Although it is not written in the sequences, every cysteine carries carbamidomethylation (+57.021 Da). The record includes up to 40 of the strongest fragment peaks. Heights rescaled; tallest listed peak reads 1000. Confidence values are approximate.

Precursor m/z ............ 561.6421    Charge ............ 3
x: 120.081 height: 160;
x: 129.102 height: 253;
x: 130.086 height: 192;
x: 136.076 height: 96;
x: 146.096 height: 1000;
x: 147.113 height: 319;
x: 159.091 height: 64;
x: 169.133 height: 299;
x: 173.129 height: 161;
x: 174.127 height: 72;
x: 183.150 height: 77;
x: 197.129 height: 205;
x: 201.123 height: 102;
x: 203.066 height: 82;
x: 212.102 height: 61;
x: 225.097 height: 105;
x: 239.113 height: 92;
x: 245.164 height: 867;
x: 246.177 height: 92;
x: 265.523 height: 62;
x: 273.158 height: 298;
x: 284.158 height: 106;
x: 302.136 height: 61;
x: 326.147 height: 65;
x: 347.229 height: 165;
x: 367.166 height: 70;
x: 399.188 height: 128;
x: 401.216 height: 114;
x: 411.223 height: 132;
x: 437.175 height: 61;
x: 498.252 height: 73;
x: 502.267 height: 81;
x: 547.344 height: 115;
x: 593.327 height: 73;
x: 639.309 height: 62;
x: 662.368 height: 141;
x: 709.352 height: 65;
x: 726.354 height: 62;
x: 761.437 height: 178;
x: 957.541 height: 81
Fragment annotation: 245.164 a2, 147.113 y1, 169.133 int PV-28, 273.158 b2, 129.102 y1-18, 197.129 int PV, 130.086 y1-17, 761.437 y7, 347.229 y3, 173.129 int SI-28, 120.081 imm F, 662.368 y6, 411.223 int PVVD, 547.344 y5, 401.216 b3, 284.158 int SPV, 225.097 int HS, 201.123 int SI, 239.113 int TH, 246.177 y2, 203.066 int DS, 502.267 b4, 498.252 int PVVDS, 326.147 int THS, 726.354 b6
Possible identities:
#1 [+26.0157]-VFQTHSPVVDSITVK: 90%
PTMs: an acetaldehyde adduct on the N-terminus
Monoisotopic mass: 1681.9039 Da
Share of listed intensity explained: 69%
Bonds covered: 10 of 14
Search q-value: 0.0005
Protein's organism: Proteus mirabilis
Precursor neutral mass: 1681.904 Da
Residues whose order the peaks leave open: V1-F2, H5-S6, P7-V8, S11-I12

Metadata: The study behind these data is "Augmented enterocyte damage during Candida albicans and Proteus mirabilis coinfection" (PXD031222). The study's record names Candida albicans and Proteus mirabilis HI4320. The sample: strain: HI4320; medium: KBM cell culture medium; treatment: none (unconditioned medium); time: 5 h. Proteins were proteolysed with trypsin. Instrument of acquisition: Q Exactive HF.